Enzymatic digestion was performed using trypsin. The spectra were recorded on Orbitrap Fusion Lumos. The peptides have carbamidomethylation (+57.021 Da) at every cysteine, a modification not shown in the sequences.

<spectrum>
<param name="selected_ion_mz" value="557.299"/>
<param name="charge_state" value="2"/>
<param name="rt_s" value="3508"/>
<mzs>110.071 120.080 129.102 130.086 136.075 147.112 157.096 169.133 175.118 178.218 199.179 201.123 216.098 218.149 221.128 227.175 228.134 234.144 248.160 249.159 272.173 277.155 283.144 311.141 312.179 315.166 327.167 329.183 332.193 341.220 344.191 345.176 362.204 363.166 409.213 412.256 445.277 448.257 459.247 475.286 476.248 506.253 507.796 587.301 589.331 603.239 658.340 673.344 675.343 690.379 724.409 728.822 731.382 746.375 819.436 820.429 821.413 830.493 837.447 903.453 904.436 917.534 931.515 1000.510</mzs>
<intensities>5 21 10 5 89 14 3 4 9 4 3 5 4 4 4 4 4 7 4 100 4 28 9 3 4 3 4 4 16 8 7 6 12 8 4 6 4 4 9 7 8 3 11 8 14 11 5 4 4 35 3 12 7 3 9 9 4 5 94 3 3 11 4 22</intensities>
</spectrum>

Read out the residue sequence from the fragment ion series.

The precursor, m/z 557.299 with charge state 2+, has neutral mass 1112.583 Da.

y series from the C-terminal end, starting value H2O + H+ (19.018):
y1 147.112: +128.094 = K
y2 234.144: +87.032 = S
y3 362.204: +128.060 = Q
y4 475.286: +113.082 = L/I
y5 589.331: +114.045 = N
y6 690.379: +101.048 = T
y7 837.447: +147.068 = F
y8 1000.510: +163.063 = Y
From the last y ion to the intact peptide (MH+): 113.08 = L/I

The sequence assigned to this spectrum is LYFTNLQSK, and its computed mass is 1112.587 Da. Note that the steps do not separate L from I.

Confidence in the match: 0.99
Fragment matches: {"immonium F": 120.08, "y1-H2O": 129.10, "y1-NH3": 130.09, "immonium Y": 136.08, "y1": 147.11, "TN internal": 216.10, "NL internal": 228.13, "y2": 234.14, "a2": 249.16, "b2": 277.16, "YF-CO internal": 283.14, "YF internal": 311.14, "TNL internal": 329.18, "y3-H2O": 344.19, "y3-NH3": 345.18, "y3": 362.20, "FTN internal": 363.17, "y4": 475.29, "FTNL internal": 476.25, "y5": 589.33, "y6": 690.38, "y7-H2O": 819.44, "y7": 837.45, "y8": 1000.51}